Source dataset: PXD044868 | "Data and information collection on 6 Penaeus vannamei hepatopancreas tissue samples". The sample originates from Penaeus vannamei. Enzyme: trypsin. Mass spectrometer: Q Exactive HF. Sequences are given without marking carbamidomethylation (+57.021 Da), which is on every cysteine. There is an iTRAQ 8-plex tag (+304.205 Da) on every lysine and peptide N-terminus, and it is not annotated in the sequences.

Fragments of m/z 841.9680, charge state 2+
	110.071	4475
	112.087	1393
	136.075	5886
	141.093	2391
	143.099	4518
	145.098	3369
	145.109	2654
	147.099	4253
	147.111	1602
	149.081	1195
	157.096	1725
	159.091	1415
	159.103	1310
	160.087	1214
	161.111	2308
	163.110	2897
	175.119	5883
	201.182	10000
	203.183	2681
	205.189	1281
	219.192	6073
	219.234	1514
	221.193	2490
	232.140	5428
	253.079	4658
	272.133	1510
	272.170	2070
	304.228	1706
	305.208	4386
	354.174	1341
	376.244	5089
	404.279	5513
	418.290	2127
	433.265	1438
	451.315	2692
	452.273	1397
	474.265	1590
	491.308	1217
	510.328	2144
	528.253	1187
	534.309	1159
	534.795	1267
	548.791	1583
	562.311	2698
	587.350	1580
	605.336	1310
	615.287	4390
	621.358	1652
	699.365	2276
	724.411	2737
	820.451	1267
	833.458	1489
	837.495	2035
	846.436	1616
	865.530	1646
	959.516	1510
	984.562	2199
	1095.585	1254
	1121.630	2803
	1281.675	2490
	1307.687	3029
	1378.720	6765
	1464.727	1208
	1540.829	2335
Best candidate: AGEHFLHLLEGR
Match confidence: confident, 99%
Mods: only the fixed ones | Formula: C69[13C]7H119N22[15N]O20 | Theoretical neutral mass: 1681.9207 Da | Mass error: +0.4 ppm | Explained intensity: 31% | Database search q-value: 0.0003 | Protein: Putative caprin-1-like isoform X2 (C7M84_000474, A0A423TWD5) | Location: 179-190 | Organism: Penaeus vannamei | Residues the ladder does not order: L9-E10
Fragment ions: immonium H (110.071) | immonium R-NH3 (112.087) | y1 (175.119) | y2 (232.140) | b1 (376.244) | b2 (433.265) | y4 (474.265) | a3 (534.309) | b7²⁺ (548.791) | b3 (562.311) | y5 (587.350) | b8²⁺ (605.336) | b4 (699.365) | y6 (724.411) | p-NH3²⁺ (833.458) | y7 (837.495) | b5 (846.436) | b6 (959.516) | y8 (984.562) | y9 (1121.630) | y11 (1307.687)